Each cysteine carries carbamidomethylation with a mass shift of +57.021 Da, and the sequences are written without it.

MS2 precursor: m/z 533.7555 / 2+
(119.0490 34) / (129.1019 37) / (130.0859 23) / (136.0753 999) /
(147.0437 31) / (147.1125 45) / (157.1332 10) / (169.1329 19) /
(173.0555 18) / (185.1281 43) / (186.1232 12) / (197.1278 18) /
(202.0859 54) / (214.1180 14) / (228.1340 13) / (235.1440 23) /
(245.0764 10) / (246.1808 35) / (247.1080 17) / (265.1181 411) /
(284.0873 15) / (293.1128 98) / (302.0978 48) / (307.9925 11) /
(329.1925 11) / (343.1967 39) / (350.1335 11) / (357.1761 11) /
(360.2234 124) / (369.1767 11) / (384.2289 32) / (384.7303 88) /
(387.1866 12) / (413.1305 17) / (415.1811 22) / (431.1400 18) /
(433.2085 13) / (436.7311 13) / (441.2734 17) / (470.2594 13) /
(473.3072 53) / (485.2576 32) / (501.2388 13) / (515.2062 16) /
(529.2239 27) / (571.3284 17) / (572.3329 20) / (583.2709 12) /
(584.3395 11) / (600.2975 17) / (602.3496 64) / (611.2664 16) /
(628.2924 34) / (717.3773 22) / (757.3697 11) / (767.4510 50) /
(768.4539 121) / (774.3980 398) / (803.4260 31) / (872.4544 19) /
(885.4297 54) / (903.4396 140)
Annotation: 147.1125 y1+, 246.1808 y2+, 360.2234 y3+, 473.3072 y4+, 602.3496 y5+, 717.3773 y6+, 774.3980 y7+, 903.4396 y8+, 293.1128 b2+, 350.1335 b3+, 129.1019 y1-H2O+, 130.0859 y1-NH3+, 343.1967 y3-NH3+, 584.3395 y5-H2O+, 757.3697 y7-NH3+, 885.4297 y8-H2O+, 265.1181 a2+, 173.0555 int(GD), 186.1232 int(NV-CO), 214.1180 int(NV), 228.1340 int(IN), 245.0764 int(DE), 284.0873 int(EGD-H2O), 302.0978 int(EGD), 357.1761 int(EIN), 415.1811 int(GDEI), 431.1400 int(EGDE), 136.0753 imm Y
Leading candidate: YEGDEINVK [secure]
Mods: none
Molecular formula: C46H71N11O18
Theoretical neutral mass: 1065.4979 Da
Precursor error: -1.3 ppm
Explained intensity: 75%
Bond coverage: 8 of 8
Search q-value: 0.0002

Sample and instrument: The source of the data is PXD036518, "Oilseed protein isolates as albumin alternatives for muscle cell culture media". Conditions of this sample: organism: Glycine max; material: soybean protein isolate; extract: alkaline extraction, acid precipitation, soluble at pH 7.2, ultrafiltration 3 kDa. Digestion protease: trypsin. How were the spectra acquired? On Orbitrap Exploris 480, using HCD.